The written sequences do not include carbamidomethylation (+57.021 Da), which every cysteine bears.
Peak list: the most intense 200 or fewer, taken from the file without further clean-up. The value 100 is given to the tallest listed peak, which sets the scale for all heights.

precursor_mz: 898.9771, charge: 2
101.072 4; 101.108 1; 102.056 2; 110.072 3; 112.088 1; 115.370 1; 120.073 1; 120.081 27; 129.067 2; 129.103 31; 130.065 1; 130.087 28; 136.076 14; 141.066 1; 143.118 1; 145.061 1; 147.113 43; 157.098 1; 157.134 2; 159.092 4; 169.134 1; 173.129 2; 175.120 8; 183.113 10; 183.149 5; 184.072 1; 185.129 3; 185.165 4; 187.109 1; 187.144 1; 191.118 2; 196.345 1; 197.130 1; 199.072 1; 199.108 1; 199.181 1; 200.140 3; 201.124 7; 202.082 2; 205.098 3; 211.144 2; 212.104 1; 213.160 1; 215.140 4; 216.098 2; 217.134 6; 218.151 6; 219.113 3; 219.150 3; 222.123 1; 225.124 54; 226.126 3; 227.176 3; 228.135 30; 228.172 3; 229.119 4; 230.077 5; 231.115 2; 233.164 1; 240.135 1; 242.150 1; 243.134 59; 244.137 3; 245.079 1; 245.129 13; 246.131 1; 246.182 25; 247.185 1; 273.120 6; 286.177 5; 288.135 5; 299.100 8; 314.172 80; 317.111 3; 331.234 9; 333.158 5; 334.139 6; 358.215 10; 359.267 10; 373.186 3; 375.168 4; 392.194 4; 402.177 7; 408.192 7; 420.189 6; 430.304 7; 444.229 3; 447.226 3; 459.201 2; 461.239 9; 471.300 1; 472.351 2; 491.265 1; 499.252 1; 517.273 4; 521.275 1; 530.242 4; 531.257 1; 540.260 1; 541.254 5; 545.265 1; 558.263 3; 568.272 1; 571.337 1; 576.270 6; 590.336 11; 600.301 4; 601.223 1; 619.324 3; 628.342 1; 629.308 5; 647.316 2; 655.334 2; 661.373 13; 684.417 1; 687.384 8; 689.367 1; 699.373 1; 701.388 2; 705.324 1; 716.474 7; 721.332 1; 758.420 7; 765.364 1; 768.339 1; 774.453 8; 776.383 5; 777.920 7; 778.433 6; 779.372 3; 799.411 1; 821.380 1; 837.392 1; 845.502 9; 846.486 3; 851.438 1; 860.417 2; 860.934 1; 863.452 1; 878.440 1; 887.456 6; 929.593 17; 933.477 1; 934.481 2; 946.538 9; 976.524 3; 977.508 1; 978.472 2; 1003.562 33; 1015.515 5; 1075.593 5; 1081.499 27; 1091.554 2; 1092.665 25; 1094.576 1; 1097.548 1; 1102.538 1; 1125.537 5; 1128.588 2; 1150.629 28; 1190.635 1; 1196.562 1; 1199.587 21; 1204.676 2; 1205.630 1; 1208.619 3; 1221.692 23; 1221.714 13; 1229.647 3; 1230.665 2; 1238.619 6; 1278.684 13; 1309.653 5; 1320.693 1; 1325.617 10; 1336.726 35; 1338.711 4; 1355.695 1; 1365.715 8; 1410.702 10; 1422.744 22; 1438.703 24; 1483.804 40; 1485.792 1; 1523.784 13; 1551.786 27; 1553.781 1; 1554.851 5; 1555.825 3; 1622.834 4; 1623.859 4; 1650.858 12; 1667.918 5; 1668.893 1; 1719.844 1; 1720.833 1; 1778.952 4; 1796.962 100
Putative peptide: (ac)-SLAFDEYGRPFLLVK (probable, 90%)
Mods: acetylation on the N-terminus | Theoretical neutral mass: 1795.9509 Da | Precursor mass error: -6.2 ppm | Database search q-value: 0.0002 | From protein: T-complex protein 1 subunit epsilon (Tb11.01.5860, Q382B2) | Taxon: Trypanosoma brucei | Neutral mass: 1795.940 Da
Assigned peaks: 1796.962 precursor | 314.172 b3 | 243.134 b2 | 225.124 b2-H2O | 147.113 y1 | 1483.804 y12 | 1336.726 y11 | 129.103 y1-H2O | 130.087 y1-NH3 | 120.081 imm F | 1551.786 b13 | 1081.499 b9 | 246.182 y2 | 1092.665 y9 | 1438.703 b12 | 1221.692 y10 | 929.593 y8 | 136.076 imm Y | 245.129 int(PF) | 1523.784 a13 | 1650.858 b14 | 359.267 y3 | 1325.617 b11 | 358.215 int(PFL) | 1410.702 a12 | 461.239 b4 | 716.474 y6 | 777.920 y13²⁺ | 217.134 int(PF-CO) | 334.139 int(AFD) | 576.270 b5 | 1554.851 y13 | 286.177 a3 | 1667.918 y14 | 541.254 b9²⁺ | 215.140 a2 | 185.165 int(LV-CO) | 226.126 b2-H2O 13C | 558.263 b5-H2O | 244.137 b2 13C | 447.226 int(LAFD) | 185.129 int(LA) | 228.172 y2-H2O | 227.176 int(LL) | 219.113 int(AF) | 102.056 a1 | 1204.676 y10-NH3 | 191.118 int(AF-CO) | 157.134 int(LA-CO) | 472.351 y4 | 471.300 int(PFLL) | 246.131 int(PF) 13C | 199.181 int(LL-CO) | 247.185 y2 13C | 213.160 int(LV) | 245.079 int(DE) | 112.088 imm R-NH3 | 101.108 imm K

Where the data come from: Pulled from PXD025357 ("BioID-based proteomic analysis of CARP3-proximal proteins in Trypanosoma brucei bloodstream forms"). The material is from Trypanosoma brucei. Recorded for this sample: material: cells; time: bloodstream form. Protein digestion was performed with trypsin. The mass spectrometer was Q Exactive. Where isotope peaks gave a fragment's charge, it was converted to its singly charged m/z.